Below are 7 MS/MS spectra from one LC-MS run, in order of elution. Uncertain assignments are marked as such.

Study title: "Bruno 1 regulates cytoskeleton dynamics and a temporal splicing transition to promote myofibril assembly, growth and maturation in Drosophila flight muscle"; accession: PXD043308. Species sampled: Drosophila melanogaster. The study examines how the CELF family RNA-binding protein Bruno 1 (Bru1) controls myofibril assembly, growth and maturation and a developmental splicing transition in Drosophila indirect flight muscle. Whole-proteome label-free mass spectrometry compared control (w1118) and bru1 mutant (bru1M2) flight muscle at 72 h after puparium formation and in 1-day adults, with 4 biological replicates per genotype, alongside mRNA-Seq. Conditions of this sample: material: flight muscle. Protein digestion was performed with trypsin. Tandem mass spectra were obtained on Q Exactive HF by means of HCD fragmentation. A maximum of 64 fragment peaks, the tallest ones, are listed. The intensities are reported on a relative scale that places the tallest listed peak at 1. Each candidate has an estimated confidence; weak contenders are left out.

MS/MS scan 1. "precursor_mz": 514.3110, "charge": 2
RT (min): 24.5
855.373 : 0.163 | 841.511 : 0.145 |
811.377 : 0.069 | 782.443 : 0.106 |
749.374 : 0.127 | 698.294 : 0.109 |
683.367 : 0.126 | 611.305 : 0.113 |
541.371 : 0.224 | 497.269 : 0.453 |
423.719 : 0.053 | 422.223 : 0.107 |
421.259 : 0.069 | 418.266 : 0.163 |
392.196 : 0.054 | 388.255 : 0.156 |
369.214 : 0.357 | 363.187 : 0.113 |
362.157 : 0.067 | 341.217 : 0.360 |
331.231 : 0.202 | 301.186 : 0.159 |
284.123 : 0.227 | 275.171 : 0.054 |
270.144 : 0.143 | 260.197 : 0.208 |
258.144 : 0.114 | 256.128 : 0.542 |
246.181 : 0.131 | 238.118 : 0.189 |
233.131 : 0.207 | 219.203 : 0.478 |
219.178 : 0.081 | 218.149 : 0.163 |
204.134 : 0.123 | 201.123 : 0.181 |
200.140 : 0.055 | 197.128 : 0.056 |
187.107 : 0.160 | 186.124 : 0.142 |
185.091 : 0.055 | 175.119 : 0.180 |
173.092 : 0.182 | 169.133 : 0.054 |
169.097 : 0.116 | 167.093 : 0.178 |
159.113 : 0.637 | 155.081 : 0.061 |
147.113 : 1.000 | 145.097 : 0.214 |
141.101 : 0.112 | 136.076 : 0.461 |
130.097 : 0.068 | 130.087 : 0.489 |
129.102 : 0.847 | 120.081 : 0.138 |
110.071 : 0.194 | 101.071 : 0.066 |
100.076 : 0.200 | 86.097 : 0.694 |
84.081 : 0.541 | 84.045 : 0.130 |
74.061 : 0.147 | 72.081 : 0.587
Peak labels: 147.113 [y1 +K], 246.181 [y2 +V], 541.371 [y5 +PVV], 841.511 [y7 +DK[+57.0215]], 421.259 [y7^2+], 187.107 [b2 +SV], 683.367 [b6], 782.443 [b7 +V], 129.102 [y1-H2O], 130.087 [y1-NH3], 169.097 [b2-H2O], 284.123 [b3-H2O], 159.113 [a2], 497.269 [internal VDK[+57.0215]P], 72.081 [Imm-V], 84.081 [Imm-K-NH3]
Leading candidate: SVDK[+57.0215]PVVVK (70%)

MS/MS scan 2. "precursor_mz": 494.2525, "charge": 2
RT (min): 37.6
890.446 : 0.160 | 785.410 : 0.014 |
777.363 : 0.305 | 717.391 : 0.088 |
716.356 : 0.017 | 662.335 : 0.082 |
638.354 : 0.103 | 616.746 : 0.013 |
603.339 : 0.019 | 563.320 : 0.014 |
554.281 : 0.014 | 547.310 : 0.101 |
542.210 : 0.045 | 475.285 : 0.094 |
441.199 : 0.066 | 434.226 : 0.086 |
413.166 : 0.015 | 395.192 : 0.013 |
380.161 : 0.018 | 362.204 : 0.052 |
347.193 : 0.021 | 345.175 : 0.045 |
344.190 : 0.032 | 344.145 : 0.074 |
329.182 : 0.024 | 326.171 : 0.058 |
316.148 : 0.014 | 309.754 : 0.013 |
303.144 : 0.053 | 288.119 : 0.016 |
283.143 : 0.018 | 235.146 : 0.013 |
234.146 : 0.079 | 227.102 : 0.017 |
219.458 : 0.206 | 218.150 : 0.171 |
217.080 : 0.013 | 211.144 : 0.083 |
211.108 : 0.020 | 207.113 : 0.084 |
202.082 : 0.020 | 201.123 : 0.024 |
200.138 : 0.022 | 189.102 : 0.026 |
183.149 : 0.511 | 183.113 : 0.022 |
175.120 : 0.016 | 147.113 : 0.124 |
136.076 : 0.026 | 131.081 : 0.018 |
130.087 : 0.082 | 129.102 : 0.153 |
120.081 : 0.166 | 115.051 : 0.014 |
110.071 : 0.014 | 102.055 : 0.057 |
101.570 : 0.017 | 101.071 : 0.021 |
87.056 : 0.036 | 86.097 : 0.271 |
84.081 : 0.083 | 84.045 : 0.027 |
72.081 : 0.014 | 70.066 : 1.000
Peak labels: 147.113 [y1 +K], 218.150 [y2 +A], 347.193 [y3 +E], 434.226 [y4 +S], 547.310 [y5 +L], 662.335 [y6 +D], 777.363 [y7 +D], 890.446 [y8 +L], 211.144 [b2 +PL], 326.171 [b3 +D], 441.199 [b4 +D], 554.281 [b5 +L], 129.102 [y1-H2O], 130.087 [y1-NH3], 200.138 [y2-H2O], 201.123 [y2-NH3], 329.182 [y3-H2O], 183.149 [a2], 217.080 [internal SE], 288.119 [internal SEA], 316.148 [internal DLS], 344.145 [internal LDD], 70.066 [Imm-P], 84.045 [Imm-E-H2O], 84.081 [Imm-K-NH3], 86.097 [Imm-L/I], 102.055 [Imm-E]
Leading candidate: PLDDLSEAK (99%)
PTMs: none | Explained intensity: 71% | Order not fixed by the main ion series: none

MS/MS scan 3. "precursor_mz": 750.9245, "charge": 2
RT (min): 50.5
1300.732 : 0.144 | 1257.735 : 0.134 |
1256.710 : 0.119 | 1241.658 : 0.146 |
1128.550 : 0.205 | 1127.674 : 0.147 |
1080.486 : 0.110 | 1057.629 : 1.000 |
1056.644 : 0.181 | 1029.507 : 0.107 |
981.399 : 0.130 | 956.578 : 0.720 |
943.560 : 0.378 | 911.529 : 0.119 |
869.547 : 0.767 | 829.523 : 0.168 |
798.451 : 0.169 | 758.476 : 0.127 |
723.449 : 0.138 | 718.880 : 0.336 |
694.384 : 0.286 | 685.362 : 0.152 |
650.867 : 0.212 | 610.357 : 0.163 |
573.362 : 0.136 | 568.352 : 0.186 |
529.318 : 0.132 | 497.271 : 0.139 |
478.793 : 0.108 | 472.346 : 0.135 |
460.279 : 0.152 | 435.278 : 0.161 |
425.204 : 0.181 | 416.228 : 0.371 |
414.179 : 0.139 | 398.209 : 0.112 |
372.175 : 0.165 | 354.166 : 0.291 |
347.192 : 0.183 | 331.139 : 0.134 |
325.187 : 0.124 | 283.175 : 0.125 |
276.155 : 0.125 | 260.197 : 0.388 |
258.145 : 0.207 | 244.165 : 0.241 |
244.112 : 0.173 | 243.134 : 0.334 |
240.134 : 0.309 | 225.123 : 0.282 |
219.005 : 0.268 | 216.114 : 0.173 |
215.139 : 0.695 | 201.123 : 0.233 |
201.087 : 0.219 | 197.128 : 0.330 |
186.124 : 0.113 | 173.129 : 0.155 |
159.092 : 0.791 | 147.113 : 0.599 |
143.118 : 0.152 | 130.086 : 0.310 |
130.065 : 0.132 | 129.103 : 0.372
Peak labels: 147.113 [y1 +K], 260.197 [y2 +L], 472.346 [y4 +VI], 869.547 [y7 +PK[+57.0215]D], 435.278 [y7^2+], 956.578 [y8 +S], 478.793 [y8^2+], 1057.629 [y9 +T], 529.318 [y9^2+], 1300.732 [y11 +GW], 650.867 [y11^2+], 694.384 [y12^2+ +S], 201.123 [b2 +IS], 258.145 [b3 +G], 1029.507 [b9], 1241.658 [b11 +VI], 129.103 [y1-H2O], 130.086 [y1-NH3], 240.134 [b3-H2O], 173.129 [a2], 283.175 [internal PK[+57.0215]], 331.139 [internal SGW], 497.271 [internal PK[+57.0215]DV], 610.357 [internal PK[+57.0215]DVI], 159.092 [Imm-W]
Leading candidate: ISGWTSPK[+57.0215]DVILK (70%)

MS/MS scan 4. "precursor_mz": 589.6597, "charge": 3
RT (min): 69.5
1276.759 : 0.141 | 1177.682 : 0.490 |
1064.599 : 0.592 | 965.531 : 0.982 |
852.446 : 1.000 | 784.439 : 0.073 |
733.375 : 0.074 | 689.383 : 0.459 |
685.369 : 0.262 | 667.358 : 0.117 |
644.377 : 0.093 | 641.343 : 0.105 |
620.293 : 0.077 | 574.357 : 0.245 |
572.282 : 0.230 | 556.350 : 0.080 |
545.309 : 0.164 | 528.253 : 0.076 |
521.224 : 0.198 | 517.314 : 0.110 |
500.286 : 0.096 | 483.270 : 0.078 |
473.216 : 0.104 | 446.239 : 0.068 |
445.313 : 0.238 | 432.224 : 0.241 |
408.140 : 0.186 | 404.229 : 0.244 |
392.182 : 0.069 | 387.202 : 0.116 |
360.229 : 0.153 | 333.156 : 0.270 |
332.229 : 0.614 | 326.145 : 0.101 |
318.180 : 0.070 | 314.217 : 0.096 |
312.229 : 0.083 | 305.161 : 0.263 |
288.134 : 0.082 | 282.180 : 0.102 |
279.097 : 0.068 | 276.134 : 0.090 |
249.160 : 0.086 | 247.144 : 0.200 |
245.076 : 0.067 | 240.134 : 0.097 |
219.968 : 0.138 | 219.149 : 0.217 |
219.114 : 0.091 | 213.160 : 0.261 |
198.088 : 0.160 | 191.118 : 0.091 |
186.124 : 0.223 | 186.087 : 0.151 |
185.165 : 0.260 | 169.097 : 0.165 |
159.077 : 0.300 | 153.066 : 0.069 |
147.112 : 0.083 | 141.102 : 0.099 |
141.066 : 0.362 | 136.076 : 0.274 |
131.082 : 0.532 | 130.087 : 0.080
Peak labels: 147.112 [y1 +K], 332.229 [y2 +K[+57.0215]], 445.313 [y3 +I], 574.357 [y4 +E], 689.383 [y5 +D], 852.446 [y6 +Y], 965.531 [y7 +L], 483.270 [y7^2+], 1064.599 [y8 +V], 1177.682 [y9 +L], 1276.759 [y10 +V], 159.077 [b2 +GT], 130.087 [y1-NH3], 314.217 [y2-H2O], 556.350 [y4-H2O], 141.066 [b2-H2O], 198.088 [b3-H2O], 326.145 [b5-H2O], 473.216 [b6-H2O], 572.282 [b7-H2O], 685.369 [b8-H2O], 784.439 [b9-H2O], 131.082 [a2], 185.165 [internal VL-CO], 186.087 [internal GGA], 191.118 [internal AF-CO], 213.160 [internal VL], 219.114 [internal AF], 219.149 [internal FV-CO], 245.076 [internal DE], 247.144 [internal FV], 276.134 [internal GAF], 279.097 [internal YD], 312.229 [internal VLV], 318.180 [internal AFV], 333.156 [internal GGAF], 360.229 [internal FVL], 392.182 [internal LYD], 408.140 [internal YDE], 521.224 [internal LYDE], 136.076 [Imm-Y]
Leading candidate: GTGGAFVLVLYDEIK[+57.0215]K (90%)
PTMs: carbamidomethylation on K15 | Explained intensity: 78% | Order not fixed by the main ion series: G1-T2, G3-F6

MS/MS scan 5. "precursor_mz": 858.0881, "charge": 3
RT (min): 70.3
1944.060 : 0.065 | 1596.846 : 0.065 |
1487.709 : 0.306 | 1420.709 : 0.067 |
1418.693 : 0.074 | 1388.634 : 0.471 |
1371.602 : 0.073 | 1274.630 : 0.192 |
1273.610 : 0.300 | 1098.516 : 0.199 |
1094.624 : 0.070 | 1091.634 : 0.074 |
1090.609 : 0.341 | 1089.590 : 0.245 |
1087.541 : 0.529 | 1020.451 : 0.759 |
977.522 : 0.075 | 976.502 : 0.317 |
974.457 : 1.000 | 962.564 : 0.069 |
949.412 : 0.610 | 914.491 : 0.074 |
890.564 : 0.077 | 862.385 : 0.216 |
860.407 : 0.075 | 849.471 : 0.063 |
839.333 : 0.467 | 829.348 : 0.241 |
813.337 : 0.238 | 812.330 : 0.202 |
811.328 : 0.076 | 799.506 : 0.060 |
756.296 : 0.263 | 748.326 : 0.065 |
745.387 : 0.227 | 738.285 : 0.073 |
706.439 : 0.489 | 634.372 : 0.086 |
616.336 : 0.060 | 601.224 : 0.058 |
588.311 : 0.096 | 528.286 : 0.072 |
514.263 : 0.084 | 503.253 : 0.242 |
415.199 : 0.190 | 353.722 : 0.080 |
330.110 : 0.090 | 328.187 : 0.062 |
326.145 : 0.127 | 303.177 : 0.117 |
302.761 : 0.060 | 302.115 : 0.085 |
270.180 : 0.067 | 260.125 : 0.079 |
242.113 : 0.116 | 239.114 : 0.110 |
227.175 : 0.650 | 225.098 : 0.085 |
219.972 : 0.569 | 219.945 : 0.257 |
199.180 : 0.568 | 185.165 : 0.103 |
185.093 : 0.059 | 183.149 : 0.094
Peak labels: 588.311 [y5], 748.326 [y6 +C[+57.0215]], 862.385 [y7 +N], 949.412 [y8 +S], 1020.451 [y9 +A], 270.180 [b3 +LGV], 634.372 [b6 +NIH], 976.502 [b9 +VDQ], 1089.590 [b10 +L], 514.263 [y4-NH3], 1418.693 [b13-H2O]
Leading candidate: LGVNIHVDQLMDTIASNC[+57.0215]GNLER isolated at M+3 (90%)
PTMs: carbamidomethylation on C18 | Explained intensity: 20% | Order not fixed by the main ion series: L1-V3, N4-H6, V7-Q9, M11-I14, G19-R23

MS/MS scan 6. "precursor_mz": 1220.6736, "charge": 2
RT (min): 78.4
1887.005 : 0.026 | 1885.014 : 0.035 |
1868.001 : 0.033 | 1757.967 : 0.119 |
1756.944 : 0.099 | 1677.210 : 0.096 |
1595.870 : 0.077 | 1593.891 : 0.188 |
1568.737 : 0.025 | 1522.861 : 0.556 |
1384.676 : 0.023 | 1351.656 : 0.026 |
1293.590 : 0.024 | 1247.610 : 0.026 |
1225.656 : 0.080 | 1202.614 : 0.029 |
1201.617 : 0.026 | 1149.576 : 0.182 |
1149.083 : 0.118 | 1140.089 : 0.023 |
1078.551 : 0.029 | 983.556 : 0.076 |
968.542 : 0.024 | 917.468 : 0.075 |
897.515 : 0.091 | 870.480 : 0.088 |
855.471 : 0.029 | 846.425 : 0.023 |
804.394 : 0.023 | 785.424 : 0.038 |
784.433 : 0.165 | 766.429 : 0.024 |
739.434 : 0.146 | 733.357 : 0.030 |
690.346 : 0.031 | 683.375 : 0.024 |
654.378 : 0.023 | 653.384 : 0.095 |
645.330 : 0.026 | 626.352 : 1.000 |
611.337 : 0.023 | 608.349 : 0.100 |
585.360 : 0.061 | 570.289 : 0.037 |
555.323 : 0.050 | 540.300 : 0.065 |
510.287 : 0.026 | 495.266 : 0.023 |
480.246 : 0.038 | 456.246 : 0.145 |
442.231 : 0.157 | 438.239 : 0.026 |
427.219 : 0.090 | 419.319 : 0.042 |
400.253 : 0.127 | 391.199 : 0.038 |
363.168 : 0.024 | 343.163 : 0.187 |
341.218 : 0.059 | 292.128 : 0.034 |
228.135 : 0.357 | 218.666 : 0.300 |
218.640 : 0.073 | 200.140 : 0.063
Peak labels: 400.253 [y4], 626.352 [y6 +PE], 739.434 [y7 +I], 870.480 [y8 +M], 983.556 [y9 +L], 1522.861 [y14], 1593.891 [y15 +A], 1756.944 [y16 +Y], 1885.014 [y17 +Q], 228.135 [b2 +IN], 341.218 [b3 +L], 456.246 [b4 +D], 555.323 [b5 +V], 683.375 [b6 +Q], 846.425 [b7 +Y], 917.468 [b8 +A], 608.349 [y6-H2O], 654.378 [y12-NH3^2+], 1868.001 [y17-NH3], 438.239 [b4-H2O], 200.140 [a2], 292.128 [internal QY], 343.163 [internal NLD], 363.168 [internal QYA], 391.199 [internal VQY], 427.219 [internal PTVE], 442.231 [internal NLDV], 480.246 [internal PEGPV], 540.300 [internal PTVEI], 653.384 [internal PTVEIL]
Leading candidate: INLDVQYAPTVEILMIPEGPVK isolated at M+1 (99%)
PTMs: none | Explained intensity: 67% | Order not fixed by the main ion series: I1-N2, P9-I13, P17-E18, G19-K22

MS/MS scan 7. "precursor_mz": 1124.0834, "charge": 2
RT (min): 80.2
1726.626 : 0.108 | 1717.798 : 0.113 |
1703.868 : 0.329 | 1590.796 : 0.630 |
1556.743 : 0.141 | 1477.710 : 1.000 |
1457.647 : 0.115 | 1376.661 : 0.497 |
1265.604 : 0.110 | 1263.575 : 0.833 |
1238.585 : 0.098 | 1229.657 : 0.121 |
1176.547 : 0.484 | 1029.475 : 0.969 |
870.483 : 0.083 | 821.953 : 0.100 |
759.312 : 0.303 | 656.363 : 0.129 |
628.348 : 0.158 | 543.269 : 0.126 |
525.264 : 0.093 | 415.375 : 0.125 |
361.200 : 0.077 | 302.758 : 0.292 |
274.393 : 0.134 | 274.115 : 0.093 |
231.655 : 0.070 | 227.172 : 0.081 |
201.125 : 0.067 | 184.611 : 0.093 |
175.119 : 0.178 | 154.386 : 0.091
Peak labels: 175.119 [y1 +R], 1029.475 [y9], 1176.547 [y10 +F], 1263.575 [y11 +S], 1376.661 [y12 +L], 1477.710 [y13 +T], 1590.796 [y14 +L], 1703.868 [y15 +L], 543.269 [b6], 656.363 [b7 +L], 870.483 [b9 +LT], 525.264 [b6-H2O], 201.125 [internal SL]
Leading candidate: GVDASLLLTLSFPAFASHEDR isolated at M+1 (90%)
PTMs: none | Explained intensity: 69% | Order not fixed by the main ion series: G1-L6, P13-D20